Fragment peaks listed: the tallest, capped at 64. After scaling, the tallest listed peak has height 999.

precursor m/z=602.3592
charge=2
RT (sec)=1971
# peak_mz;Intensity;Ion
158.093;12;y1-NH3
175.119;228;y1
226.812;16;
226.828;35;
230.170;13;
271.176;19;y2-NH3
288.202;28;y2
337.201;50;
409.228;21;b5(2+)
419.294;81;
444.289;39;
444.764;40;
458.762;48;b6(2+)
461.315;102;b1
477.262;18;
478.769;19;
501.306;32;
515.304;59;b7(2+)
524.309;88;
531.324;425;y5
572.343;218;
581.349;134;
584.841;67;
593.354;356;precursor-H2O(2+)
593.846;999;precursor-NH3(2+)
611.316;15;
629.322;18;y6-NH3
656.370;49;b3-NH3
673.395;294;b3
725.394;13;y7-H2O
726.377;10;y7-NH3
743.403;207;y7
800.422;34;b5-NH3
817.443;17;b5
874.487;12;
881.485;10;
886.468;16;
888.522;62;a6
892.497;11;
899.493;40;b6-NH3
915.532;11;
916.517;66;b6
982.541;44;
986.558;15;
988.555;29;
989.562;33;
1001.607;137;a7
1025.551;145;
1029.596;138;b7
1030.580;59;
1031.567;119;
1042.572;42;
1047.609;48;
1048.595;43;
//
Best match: [+304.2071]-RPDGSVIR
Assignment confidence: very strong
Competing matches: none found
Modifications: a TMTpro tag on the N-terminus | Molecular formula: C45[13C]7H91N15[15N]2O15 | Calculated monoisotopic mass: 1202.7056 Da | Cleavages seen: 5 of 7 | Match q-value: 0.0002 | Observed mass: 1202.704 Da | Order not shown by the fragments: P2-D3, G4-S5

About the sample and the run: The digesting enzyme was trypsin. Data acquired on Orbitrap Fusion Lumos.